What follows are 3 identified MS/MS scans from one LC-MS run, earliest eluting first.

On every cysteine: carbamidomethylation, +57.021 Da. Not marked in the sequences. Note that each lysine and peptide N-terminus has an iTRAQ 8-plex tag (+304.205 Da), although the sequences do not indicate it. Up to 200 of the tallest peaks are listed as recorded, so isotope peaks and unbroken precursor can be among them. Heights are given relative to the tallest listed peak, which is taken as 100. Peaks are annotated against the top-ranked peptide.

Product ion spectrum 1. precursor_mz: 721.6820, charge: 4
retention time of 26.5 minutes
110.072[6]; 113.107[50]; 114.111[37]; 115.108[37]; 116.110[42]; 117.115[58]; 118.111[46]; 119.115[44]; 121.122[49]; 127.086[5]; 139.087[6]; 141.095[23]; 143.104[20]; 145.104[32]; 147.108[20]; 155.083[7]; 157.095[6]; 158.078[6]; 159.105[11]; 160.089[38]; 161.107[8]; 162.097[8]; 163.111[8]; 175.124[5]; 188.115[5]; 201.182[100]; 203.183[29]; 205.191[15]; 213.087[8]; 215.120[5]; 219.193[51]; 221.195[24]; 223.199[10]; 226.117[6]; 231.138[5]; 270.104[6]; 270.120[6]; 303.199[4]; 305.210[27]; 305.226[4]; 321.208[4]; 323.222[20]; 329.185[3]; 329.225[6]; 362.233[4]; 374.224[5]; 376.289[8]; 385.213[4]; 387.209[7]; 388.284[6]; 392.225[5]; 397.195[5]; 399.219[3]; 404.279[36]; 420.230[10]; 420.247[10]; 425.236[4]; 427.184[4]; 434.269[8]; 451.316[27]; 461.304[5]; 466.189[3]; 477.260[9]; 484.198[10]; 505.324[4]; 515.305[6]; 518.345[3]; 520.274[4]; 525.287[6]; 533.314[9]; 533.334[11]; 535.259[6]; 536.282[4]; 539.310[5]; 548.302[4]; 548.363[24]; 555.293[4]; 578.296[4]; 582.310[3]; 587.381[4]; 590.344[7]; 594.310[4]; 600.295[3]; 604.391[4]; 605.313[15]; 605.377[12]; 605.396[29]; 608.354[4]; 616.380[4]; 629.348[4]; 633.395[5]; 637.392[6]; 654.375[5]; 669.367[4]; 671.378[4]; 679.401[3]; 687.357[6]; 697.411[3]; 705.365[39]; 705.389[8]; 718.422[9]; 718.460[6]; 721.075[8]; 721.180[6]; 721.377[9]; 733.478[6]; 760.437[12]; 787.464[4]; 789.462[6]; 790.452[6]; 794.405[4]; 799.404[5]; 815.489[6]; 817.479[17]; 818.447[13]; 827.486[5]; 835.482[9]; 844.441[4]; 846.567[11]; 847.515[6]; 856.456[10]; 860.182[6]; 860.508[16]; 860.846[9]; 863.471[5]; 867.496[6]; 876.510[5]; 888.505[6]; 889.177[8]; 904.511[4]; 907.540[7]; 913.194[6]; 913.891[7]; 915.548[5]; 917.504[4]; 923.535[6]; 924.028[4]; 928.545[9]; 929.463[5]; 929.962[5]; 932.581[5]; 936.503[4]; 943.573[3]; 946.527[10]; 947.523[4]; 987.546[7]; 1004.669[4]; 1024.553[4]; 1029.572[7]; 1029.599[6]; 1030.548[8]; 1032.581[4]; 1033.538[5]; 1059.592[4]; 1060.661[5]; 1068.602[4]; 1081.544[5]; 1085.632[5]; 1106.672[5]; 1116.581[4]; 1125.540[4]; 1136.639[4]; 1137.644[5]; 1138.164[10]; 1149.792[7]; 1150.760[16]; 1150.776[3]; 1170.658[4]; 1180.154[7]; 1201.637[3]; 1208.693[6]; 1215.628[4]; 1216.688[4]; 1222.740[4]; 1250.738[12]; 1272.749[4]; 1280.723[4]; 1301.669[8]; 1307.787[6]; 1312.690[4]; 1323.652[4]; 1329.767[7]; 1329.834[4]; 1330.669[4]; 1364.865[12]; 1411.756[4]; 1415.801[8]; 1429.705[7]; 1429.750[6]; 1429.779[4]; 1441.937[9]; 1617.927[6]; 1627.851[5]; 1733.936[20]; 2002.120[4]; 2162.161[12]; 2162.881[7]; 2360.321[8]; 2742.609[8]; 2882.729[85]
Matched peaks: 451.316 y1 +K, 548.363 y2 +P, 605.396 y3 +G, 303.199 y3^2+, 1150.760 y5 +IK, 633.395 y6^2+ +D, 1364.865 y7 +V, 817.479 y10^2+ +GPD, 827.486 y15^3+, 404.279 b1 +V, 533.314 b2 +E, 590.344 b3 +G, 705.365 b4 +D, 818.447 b5 +L, 1250.738 b6 +K, 1307.787 b7 +G, 654.375 b7^2+, 760.437 b9^2+ +PD, 1733.936 b11 +VD, 867.496 b11^2+, 587.381 y3-H2O, 515.305 b2-H2O, 687.357 b4-H2O, 1208.693 b15-NH3^2+, 376.289 a1, 505.324 a2, 790.452 a5, 270.104 internal GPD, 305.210 cleaved tag, 113.107 reporter ion, 114.111 reporter ion, 115.108 reporter ion, 116.110 reporter ion, 117.115 reporter ion, 118.111 reporter ion, 119.115 reporter ion, 121.122 reporter ion
Match: VEGDLKGPDVDIKGPK
Match probability: 99%
Mass error: -5.6 ppm | Explained intensity: 36% | Residues whose order the peaks leave open: P8-D9, I12-K13

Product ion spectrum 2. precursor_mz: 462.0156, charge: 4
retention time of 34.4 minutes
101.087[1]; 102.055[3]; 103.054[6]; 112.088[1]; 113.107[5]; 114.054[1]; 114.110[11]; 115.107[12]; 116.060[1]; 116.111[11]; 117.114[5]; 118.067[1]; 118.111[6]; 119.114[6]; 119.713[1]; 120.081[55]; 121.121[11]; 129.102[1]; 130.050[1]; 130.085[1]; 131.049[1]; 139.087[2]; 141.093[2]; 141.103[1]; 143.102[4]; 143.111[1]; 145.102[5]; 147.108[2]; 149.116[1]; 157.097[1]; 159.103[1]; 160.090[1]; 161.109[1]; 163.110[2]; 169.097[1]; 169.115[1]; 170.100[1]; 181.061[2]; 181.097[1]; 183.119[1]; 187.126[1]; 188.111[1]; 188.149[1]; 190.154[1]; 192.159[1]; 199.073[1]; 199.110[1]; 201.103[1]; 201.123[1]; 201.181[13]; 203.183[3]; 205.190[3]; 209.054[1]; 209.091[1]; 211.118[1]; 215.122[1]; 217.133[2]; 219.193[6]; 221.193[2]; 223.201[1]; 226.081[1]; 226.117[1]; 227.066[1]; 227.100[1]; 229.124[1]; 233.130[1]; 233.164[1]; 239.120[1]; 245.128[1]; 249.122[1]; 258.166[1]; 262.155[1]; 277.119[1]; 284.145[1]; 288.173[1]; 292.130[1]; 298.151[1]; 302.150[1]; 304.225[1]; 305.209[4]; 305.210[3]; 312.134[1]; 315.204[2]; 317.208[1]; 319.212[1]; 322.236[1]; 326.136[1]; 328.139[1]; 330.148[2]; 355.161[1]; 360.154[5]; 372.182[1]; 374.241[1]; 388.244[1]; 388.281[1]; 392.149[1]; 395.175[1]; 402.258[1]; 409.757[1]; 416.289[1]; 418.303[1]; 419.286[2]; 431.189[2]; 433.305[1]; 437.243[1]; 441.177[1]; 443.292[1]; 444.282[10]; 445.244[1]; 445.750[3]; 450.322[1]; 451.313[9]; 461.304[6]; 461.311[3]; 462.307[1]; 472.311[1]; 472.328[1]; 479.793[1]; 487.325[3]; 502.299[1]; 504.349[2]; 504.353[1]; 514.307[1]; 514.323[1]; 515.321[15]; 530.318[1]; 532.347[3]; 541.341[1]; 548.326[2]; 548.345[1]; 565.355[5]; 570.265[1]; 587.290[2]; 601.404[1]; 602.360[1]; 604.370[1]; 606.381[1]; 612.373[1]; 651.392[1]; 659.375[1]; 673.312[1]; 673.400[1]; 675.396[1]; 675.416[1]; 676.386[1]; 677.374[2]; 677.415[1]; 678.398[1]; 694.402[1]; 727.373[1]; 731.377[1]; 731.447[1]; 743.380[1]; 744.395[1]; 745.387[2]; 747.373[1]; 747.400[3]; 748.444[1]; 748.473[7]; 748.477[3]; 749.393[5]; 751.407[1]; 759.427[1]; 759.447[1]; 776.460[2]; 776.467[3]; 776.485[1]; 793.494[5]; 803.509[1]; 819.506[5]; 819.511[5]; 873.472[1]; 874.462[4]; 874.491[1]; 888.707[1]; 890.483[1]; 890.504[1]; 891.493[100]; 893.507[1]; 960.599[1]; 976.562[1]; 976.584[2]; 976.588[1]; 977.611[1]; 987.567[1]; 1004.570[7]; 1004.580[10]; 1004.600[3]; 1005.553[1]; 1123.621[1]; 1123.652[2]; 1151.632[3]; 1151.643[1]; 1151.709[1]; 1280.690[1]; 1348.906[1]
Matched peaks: 451.313 y1 +K, 565.355 y2 +N, 694.402 y3 +E, 532.347 b2 +RA, 315.204 b3^2+ +P, 776.467 b4 +F, 891.493 b5 +D, 1004.580 b6 +L, 1151.632 b7 +F, 1280.690 b8 +E, 433.305 y1-H2O, 548.326 y2-NH3, 676.386 y3-H2O, 677.374 y3-NH3, 515.321 b2-NH3, 258.166 b2-NH3^2+, 612.373 b3-NH3, 759.447 b4-NH3, 873.472 b5-H2O, 874.462 b5-NH3, 437.243 b5-H2O^2+, 987.567 b6-NH3, 504.353 a2, 601.404 a3, 748.473 a4, 976.584 a6, 1123.652 a7, 141.103 internal AP-CO, 169.097 internal AP, 217.133 internal PF-CO, 245.128 internal PF, 249.122 internal FE-CO, 277.119 internal FE, 360.154 internal PFD, 431.189 internal APFD, 102.055 imm(E), 112.088 imm(R-NH3), 305.210 cleaved tag, 113.107 reporter ion, 114.110 reporter ion, 115.107 reporter ion, 116.111 reporter ion, 117.114 reporter ion, 118.111 reporter ion, 119.114 reporter ion, 121.121 reporter ion
Match: RAPFDLFENK
Match probability: 99%
Mass error: -3.9 ppm | Explained intensity: 51% | Residues whose order the peaks leave open: R1-A2

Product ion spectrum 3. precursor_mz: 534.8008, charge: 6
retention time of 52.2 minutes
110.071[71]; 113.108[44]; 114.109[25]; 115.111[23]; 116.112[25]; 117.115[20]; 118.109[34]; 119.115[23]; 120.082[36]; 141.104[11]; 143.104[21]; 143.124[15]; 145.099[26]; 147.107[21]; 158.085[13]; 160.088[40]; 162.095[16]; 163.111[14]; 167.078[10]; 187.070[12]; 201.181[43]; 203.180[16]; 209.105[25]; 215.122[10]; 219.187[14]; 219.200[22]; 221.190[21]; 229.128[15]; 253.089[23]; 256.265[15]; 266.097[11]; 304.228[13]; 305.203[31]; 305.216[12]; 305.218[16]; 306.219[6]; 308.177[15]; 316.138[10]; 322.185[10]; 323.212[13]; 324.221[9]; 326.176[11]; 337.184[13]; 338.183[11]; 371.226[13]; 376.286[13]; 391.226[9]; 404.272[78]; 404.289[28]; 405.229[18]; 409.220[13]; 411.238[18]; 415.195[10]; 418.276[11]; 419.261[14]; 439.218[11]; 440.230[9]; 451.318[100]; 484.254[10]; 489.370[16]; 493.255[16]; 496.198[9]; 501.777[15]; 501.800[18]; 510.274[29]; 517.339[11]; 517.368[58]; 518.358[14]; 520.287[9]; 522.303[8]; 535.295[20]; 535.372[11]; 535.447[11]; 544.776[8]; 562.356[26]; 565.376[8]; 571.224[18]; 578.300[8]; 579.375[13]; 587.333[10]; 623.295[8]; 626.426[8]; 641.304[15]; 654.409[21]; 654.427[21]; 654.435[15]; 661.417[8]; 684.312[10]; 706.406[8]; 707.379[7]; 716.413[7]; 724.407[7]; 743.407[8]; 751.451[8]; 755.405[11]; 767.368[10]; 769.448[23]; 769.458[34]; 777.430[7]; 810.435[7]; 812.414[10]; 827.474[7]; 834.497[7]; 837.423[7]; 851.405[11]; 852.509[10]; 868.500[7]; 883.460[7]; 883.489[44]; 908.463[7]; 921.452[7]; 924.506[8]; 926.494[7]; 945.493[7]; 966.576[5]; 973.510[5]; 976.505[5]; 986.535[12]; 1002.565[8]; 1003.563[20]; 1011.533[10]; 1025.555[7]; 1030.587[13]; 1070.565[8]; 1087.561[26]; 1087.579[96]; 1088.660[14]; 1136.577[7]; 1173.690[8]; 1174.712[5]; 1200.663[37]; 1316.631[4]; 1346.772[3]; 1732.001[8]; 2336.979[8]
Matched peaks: 451.318 y1 +K, 579.375 y2 +Q, 751.451 y4 +AT, 852.509 y5 +T, 1173.690 y8 +HAI, 1002.565 y16^2+, 706.406 y17^3+ +I, 404.289 b1 +V, 517.368 b2 +I, 654.427 b3 +H, 769.448 b4 +D, 883.489 b5 +N, 1087.579 b7 +FG, 1200.663 b8 +I, 743.407 b11^2+ +VEG, 562.356 y2-NH3, 834.497 y5-H2O, 1070.565 b7-NH3, 376.286 a1, 489.370 a2, 626.426 a3, 322.185 internal HAI, 338.183 internal TVH, 409.220 internal TVHA, 110.071 imm(H), 113.108 reporter ion, 114.109 reporter ion, 115.111 reporter ion, 116.112 reporter ion, 117.115 reporter ion, 118.109 reporter ion, 119.115 reporter ion
Match: VIHDNFGIVEGLMTTVHAITATQK
Match probability: 99%
Mass error: -0.7 ppm | Explained intensity: 37% | Residues whose order the peaks leave open: F6-G7, V9-G11, L12-V16, H17-I19, A21-T22

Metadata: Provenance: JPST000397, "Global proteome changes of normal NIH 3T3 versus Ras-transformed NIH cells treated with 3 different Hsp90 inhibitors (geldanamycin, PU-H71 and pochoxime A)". Organism of origin: Mus musculus. The sample: material: cultured fibroblast cells; time: 24 h treatment; medium: DMEM with 10% fetal bovine serum; mixed in run: normal NIH-3T3 and Ras-transformed NIH-3T3 cells treated with vehicle (DMSO), geldanamycin, PU-H71 or pochoxime A. Digestion: trypsin. The mass spectrometer used for acquisition was TripleTOF 5600.